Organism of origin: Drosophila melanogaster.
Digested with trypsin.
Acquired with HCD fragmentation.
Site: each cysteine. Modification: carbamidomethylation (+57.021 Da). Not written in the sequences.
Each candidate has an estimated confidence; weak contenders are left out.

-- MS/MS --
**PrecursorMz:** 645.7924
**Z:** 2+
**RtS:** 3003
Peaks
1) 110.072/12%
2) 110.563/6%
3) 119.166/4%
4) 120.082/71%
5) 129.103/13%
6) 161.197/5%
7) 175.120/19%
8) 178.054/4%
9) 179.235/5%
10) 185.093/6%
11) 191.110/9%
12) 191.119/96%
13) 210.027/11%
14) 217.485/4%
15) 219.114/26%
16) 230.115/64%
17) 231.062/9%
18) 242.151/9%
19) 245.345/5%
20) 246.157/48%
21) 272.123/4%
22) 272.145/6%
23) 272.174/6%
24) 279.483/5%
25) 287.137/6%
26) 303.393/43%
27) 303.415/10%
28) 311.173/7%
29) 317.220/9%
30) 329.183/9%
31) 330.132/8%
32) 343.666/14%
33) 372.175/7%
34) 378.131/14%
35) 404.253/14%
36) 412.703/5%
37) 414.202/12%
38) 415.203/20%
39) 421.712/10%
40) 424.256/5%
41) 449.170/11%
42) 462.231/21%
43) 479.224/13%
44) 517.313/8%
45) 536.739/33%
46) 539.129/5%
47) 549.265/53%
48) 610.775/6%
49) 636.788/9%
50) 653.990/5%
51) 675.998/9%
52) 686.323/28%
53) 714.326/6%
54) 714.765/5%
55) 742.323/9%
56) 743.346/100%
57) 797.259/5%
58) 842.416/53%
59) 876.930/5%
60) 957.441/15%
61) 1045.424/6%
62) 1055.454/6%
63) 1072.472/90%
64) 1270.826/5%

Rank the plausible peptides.
AFN(deam)DVGHSSEAR 99%

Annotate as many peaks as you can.
110.07 = immonium H, 120.08 = immonium F, 175.12 = y1, 191.12 = a2, 219.11 = b2, 231.06 = internal N(deam)D, 246.16 = y2, 330.13 = internal N(deam)DV, 343.67 = y6^2+, 372.18 = y7^2+, 378.13 = internal FN(deam)D, 412.70 = y8-H2O^2+, 421.71 = y8^2+, 449.17 = b4, 462.23 = y4, 479.22 = y9^2+, 536.74 = y10^2+, 549.27 = y5, 636.79 = p-H2O^2+, 686.32 = y6, 714.33 = a7, 742.32 = b7, 743.35 = y7, 842.42 = y8, 957.44 = y9, 1045.42 = b10, 1072.47 = y10

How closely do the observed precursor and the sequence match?
Error in ppm: +5.1 (calculated m/z 645.7891).

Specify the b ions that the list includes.
b2, b4, b7 and b10.